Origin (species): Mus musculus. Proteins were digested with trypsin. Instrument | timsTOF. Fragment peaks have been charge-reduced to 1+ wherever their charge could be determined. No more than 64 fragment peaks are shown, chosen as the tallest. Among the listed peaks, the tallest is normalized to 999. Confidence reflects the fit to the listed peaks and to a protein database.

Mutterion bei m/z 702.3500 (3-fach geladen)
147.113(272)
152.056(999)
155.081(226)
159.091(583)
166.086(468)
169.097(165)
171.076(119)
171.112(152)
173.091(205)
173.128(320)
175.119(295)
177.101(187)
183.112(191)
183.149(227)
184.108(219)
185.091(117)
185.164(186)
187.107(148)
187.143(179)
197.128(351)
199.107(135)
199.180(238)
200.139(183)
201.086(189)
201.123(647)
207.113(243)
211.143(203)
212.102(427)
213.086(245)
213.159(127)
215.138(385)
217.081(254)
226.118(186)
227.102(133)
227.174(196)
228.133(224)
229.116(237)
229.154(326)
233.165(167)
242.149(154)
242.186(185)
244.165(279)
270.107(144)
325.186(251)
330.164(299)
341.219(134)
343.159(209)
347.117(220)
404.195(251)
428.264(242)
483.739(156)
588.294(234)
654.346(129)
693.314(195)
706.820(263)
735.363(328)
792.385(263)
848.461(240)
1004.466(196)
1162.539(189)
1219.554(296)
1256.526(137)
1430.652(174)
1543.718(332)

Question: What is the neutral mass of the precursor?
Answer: First m/z − 1.00728, then × 3: 2104.028 Da.

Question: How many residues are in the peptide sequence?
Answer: 19 residues in total.

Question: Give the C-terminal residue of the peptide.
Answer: T, threonine.

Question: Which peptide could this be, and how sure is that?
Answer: KIWC[+57.0215]FGPDGTGPNILTDIT
How sure: very strong, 99%

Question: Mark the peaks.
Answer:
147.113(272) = ?
152.056(999) = ?
155.081(226) = ?
159.091(583) = immonium W
166.086(468) = ?
169.097(165) = ?
171.076(119) = ?
171.112(152) = ?
173.091(205) = ?
173.128(320) = ?
175.119(295) = ?
177.101(187) = ?
183.112(191) = ?
183.149(227) = ?
184.108(219) = ?
185.091(117) = ?
185.164(186) = ?
187.107(148) = ?
187.143(179) = ?
197.128(351) = ?
199.107(135) = ?
199.180(238) = ?
200.139(183) = ?
201.086(189) = ?
201.123(647) = ?
207.113(243) = ?
211.143(203) = ?
212.102(427) = ?
213.086(245) = ?
213.159(127) = ?
215.138(385) = y(2)-H2O
217.081(254) = ?
226.118(186) = ?
227.102(133) = ?
227.174(196) = ?
228.133(224) = ?
229.116(237) = ?
229.154(326) = ?
233.165(167) = ?
242.149(154) = ?
242.186(185) = b(2)
244.165(279) = ?
270.107(144) = internal GPD
325.186(251) = internal PNI
330.164(299) = y(3)-H2O
341.219(134) = internal NIL
343.159(209) = ?
347.117(220) = ?
404.195(251) = ?
428.264(242) = b(3)
483.739(156) = ?
588.294(234) = b(4)
654.346(129) = internal PNILTD
693.314(195) = ?
706.820(263) = b(13)-H2O++
735.363(328) = b(5)
792.385(263) = b(6)
848.461(240) = ?
1004.466(196) = b(8)
1162.539(189) = b(10)
1219.554(296) = b(11)
1256.526(137) = ?
1430.652(174) = b(13)
1543.718(332) = b(14)

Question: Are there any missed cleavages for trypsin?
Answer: Yes, 1; the enzyme did not cut after K1.

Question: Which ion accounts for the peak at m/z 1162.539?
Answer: For m/z 1162.539, the assignment is b(10): the first 10 residues (KIWCFGPDGT), charge 1+.